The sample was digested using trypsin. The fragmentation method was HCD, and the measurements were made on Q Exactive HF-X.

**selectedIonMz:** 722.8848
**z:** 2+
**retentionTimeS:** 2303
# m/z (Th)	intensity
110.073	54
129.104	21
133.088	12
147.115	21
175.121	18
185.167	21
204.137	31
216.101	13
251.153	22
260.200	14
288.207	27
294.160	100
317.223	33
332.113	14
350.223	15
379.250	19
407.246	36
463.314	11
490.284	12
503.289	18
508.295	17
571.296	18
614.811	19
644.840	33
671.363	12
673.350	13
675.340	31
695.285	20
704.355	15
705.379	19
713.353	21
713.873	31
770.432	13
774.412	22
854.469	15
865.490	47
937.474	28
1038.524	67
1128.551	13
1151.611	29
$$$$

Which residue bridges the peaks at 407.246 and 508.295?
Peak-to-peak difference 101.049; matches threonine (T), residue mass 101.048.

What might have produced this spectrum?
{"VGHLTYVGDADLGK": "confident"}

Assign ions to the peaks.
y1: 147.115
y2: 204.137
y3: 317.223
y5: 503.289
y7: 675.340
y8: 774.412
y9: 937.474
y10: 1038.524
y11: 1151.611
y12^2+: 644.840
y13^2+: 673.350
b3: 294.160
b4: 407.246
b5: 508.295
b6: 671.363
b7: 770.432
b11: 1128.551
b5-18: 490.284
a2: 129.104
a4: 379.250
p-18^2+: 713.873
internal HL: 251.153
immonium H: 110.073

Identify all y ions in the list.
y1, y2, y3, y5, y7, y8, y9, y10, y11, y12 and y13.

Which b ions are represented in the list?
b3, b4, b5, b6, b7 and b11.

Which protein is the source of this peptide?
Bifunctional protein GlmU (glmU, A0AAW8R9D3, Carnobacterium divergens), residues 361 to 374.

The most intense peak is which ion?
For m/z 294.160, the assignment is b3: the first 3 residues (VGH), charge 1+.